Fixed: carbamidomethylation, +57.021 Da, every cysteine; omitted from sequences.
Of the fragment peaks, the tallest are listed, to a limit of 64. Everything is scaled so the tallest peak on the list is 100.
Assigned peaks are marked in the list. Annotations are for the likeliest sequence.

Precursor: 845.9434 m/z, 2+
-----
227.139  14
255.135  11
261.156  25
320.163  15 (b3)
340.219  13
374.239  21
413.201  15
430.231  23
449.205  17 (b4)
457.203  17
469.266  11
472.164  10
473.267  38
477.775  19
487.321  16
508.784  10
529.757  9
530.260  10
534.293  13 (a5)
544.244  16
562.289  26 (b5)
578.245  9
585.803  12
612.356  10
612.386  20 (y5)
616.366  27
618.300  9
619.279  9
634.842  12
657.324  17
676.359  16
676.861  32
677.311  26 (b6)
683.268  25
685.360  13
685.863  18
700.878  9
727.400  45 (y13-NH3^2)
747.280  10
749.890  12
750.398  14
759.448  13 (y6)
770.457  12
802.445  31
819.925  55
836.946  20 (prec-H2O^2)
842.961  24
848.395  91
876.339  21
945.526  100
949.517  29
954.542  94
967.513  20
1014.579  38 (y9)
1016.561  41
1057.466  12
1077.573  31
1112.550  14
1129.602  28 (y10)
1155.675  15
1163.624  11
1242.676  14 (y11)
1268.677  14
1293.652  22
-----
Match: GYVELDPSAFPLNLR
Probability: 90%
Modified residues: none
Formula: C78H119N19O23
Intensity explained: 19%
Bonds covered: 6 of 14
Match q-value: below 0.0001
Precursor neutral mass: 1689.872 Da
Residues the ladder does not order: G1-V3, P7-A9, P11-R15

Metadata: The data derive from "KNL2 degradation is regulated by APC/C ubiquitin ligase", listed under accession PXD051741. Origin (species): Arabidopsis thaliana. Sample details: extract: IgG bead affinity purification, in-gel tryptic digest. The enzyme used for digestion was trypsin. Instrument used: maXis.